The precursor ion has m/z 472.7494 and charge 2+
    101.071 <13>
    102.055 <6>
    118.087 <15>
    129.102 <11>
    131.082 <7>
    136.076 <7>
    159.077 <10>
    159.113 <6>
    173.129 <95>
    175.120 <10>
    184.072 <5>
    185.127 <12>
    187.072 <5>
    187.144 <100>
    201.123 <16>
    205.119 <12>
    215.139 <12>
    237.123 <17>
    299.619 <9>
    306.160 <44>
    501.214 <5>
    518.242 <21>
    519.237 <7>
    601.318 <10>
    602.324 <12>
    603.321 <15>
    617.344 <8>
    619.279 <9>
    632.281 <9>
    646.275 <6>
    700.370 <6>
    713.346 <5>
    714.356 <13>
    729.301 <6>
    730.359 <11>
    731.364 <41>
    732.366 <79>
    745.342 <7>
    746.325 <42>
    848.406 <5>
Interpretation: TIESETVR(+10) - 0.40
Precursor neutral mass: 943.484 Da
Explained peaks: 185.127 = y_1 | 601.318 = y_5 | 730.359 = y_6 | 215.139 = b_2 | 713.346 = y_6-NH3 | 187.144 = a_2 | 102.055 = immonium E

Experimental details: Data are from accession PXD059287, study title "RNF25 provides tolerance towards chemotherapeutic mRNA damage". Sample origin: Homo sapiens. Conditions of this sample: strain: HAP1; material: cells; dose: 5 µM; time: 4 hours; extract: diGly (ubiquitin remnant) peptide enrichment. Proteins were digested with trypsin. Fragmentation by HCD; spectra measured on Q Exactive Plus.